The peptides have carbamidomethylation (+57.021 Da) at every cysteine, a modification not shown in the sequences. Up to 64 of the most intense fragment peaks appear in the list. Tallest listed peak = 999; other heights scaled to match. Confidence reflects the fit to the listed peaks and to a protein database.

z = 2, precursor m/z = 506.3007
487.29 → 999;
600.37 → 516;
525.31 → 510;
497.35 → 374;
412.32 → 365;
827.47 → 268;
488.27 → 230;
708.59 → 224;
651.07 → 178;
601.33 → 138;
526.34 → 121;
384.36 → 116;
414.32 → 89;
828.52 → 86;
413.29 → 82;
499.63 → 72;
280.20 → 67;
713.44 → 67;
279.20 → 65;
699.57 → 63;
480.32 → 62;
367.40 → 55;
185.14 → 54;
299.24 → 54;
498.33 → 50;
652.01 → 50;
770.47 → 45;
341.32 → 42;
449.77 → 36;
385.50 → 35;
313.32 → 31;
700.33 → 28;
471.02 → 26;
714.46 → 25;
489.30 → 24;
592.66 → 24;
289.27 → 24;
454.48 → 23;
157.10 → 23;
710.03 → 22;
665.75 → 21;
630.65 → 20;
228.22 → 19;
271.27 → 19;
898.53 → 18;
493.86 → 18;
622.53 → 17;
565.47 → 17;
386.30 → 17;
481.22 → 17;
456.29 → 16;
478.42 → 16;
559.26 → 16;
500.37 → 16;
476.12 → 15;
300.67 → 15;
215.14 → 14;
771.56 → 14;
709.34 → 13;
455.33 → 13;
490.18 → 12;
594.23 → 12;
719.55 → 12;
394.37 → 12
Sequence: LAGGLLPTGGR (almost certain, 99%)
PTMs: none | Formula: C44H78N14O13 | Calculated monoisotopic mass: 1010.5873 Da | Error: -0.4 ppm | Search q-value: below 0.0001 | Precursor neutral mass: 1010.587 Da
Interpreted peaks:
y5	487.29
y6	600.37
b6	525.31
parent-H2O(2+)	497.35
b5	412.32
y9	827.47
y5 M+1	488.27
y6 M+1	601.33
b6 M+1	526.34
a5	384.36
y9(2+)	414.32
y9 M+1	828.52
b5 M+1	413.29
y7	713.44
b2	185.14
b4	299.24
y8	770.47
y10(2+)	449.77
y7 M+1	714.46
y3	289.27
y8 M+1	771.56

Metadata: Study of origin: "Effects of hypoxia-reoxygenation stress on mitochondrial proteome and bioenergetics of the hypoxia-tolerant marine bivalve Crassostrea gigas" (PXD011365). Biological source: Magallana gigas. Cleavage enzyme: trypsin. Fragment m/z values are accurate only to about 0.5.